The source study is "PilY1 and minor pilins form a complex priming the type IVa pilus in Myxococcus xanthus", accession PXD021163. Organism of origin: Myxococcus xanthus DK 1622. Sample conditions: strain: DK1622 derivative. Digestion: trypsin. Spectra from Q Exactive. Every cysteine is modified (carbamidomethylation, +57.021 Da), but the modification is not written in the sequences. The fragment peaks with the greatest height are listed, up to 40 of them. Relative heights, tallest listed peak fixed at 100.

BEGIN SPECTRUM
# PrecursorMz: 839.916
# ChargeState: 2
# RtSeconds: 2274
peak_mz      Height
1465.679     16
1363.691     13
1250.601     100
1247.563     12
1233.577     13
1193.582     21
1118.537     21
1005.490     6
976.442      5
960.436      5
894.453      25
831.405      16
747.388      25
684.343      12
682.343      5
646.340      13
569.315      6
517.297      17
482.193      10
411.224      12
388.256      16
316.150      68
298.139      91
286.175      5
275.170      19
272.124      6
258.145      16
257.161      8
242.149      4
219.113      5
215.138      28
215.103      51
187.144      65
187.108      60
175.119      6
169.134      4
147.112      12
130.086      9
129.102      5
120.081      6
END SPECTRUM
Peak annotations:
147.112	y(1)
275.170	y(2)
388.256	y(3)
517.297	y(4)
646.340	y(5)
747.388	y(6)
894.453	y(7)
1193.582	y(10)
1250.601	y(11)
1363.691	y(12)
682.343	y(12)^2
215.103	b(2)
316.150	b(3)
129.102	y(1)-H2O
130.086	y(1)-NH3
257.161	y(2)-H2O
258.145	y(2)-NH3
1005.490	y(8)-NH3
1118.537	y(9)-H2O
1233.577	y(11)-NH3
298.139	b(3)-H2O
411.224	b(4)-H2O
187.108	a(2)
831.405	p-NH3^2
187.144	int. TI-CO
215.138	int. TI
242.149	int. IQ
120.081	immonium F
Candidate: DVTIGGNQFTEEIQK
Assignment confidence: very strong
Mods: none; Calculated mass: 1677.8210 Da; Share of listed intensity explained: 89%; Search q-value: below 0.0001; Taxon: Myxococcus xanthus; Neutral mass: 1677.817 Da